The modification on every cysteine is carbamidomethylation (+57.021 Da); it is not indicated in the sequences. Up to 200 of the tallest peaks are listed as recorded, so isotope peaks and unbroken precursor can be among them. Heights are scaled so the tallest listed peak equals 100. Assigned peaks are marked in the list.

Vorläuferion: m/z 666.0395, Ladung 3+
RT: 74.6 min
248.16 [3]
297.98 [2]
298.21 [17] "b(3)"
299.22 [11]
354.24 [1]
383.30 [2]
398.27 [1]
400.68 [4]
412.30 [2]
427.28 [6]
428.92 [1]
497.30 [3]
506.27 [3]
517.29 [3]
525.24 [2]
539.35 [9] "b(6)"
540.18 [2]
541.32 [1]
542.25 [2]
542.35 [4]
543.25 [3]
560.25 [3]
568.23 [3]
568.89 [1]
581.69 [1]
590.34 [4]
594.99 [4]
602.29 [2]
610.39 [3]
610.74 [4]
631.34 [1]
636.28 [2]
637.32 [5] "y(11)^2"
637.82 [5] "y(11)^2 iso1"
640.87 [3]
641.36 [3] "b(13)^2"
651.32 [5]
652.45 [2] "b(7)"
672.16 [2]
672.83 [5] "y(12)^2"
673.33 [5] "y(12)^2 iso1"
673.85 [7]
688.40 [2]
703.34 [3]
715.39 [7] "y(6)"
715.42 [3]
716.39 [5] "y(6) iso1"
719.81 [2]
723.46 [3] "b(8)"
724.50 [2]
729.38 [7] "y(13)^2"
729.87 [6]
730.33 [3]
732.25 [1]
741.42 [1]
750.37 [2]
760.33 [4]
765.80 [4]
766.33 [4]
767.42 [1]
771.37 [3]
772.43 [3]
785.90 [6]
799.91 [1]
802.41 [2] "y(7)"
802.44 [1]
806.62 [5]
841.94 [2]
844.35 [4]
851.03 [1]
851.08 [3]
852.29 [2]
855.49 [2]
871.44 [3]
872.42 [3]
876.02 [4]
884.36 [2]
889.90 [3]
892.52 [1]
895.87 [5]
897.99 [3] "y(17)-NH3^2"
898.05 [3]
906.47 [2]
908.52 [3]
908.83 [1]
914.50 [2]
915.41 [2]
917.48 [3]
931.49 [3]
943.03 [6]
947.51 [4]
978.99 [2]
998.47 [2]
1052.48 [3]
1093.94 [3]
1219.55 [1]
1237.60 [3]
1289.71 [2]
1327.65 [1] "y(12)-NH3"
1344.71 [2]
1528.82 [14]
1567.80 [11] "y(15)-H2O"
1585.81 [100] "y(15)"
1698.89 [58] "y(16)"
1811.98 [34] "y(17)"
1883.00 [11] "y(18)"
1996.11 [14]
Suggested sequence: IALIGALANDKNSPLGSWR, 99%
Modifications: none | Monoisotopic mass: 1995.0902 Da | Precursor mass error: +3.3 ppm | Share of listed intensity explained: 53%

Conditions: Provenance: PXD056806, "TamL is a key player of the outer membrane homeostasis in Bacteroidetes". The material is from Flavobacterium johnsoniae. Sample details: medium: CYE medium. Peptides were generated by digestion with trypsin. Analysis was carried out on timsTOF Pro.